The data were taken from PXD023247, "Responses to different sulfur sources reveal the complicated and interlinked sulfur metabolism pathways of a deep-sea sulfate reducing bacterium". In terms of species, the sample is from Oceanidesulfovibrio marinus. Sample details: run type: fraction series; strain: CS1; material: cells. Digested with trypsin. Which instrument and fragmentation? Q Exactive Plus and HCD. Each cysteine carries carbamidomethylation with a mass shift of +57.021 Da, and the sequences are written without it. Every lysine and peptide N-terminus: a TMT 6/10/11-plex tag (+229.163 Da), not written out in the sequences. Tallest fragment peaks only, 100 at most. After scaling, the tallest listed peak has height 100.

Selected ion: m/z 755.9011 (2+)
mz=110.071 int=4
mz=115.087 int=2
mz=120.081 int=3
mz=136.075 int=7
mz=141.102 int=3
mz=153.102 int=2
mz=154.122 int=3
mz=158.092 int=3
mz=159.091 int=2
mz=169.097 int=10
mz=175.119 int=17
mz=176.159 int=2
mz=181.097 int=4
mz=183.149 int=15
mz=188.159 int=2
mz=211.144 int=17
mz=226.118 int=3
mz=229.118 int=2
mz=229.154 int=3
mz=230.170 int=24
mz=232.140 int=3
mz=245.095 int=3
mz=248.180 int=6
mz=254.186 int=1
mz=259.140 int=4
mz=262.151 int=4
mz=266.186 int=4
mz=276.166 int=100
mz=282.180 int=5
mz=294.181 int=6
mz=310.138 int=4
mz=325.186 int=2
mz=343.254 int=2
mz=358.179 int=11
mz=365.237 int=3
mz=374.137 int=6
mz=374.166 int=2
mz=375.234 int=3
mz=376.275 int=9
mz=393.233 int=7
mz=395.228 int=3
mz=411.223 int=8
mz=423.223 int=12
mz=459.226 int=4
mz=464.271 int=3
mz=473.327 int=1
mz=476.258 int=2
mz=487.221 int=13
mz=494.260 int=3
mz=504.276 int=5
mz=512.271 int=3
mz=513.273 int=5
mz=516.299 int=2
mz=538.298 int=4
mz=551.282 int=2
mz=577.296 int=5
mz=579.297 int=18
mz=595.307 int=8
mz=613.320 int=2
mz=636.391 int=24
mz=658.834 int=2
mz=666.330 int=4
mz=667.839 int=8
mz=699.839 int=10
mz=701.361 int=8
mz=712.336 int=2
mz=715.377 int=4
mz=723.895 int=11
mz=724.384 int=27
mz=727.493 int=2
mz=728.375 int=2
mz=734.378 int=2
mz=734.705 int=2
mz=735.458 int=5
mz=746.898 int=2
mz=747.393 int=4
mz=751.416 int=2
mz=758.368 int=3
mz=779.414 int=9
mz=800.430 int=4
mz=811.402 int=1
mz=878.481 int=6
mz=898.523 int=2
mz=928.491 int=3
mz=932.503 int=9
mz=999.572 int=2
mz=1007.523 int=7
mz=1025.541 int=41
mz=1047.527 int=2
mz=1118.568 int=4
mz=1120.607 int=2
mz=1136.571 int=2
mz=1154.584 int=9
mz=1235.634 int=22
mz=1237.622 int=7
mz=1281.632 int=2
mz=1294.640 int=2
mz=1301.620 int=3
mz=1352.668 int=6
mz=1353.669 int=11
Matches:
1. YADSIVELDTR (secure, 99%)
Mods: only the fixed ones
Calculated mass: 1509.7878 Da
Precursor error: -0.1 ppm
Precursor neutral mass: 1509.788 Da
Interpreted peaks: 175.119 -> y1, 276.166 -> y2, 504.276 -> y4, 932.503 -> y8, 1047.527 -> y9, 1118.568 -> y10, 393.233 -> b1, 464.271 -> b2, 579.297 -> b3, 666.330 -> b4, 779.414 -> b5, 878.481 -> b6, 1007.523 -> b7, 1120.607 -> b8, 1235.634 -> b9, 158.092 -> y1-NH3, 259.140 -> y2-NH3, 374.166 -> y3-NH3, 365.237 -> a1, 751.416 -> a5, 746.898 -> precursor-H2O^2+, 747.393 -> precursor-NH3^2+, 136.075 -> immonium Y, 230.170 -> tag ion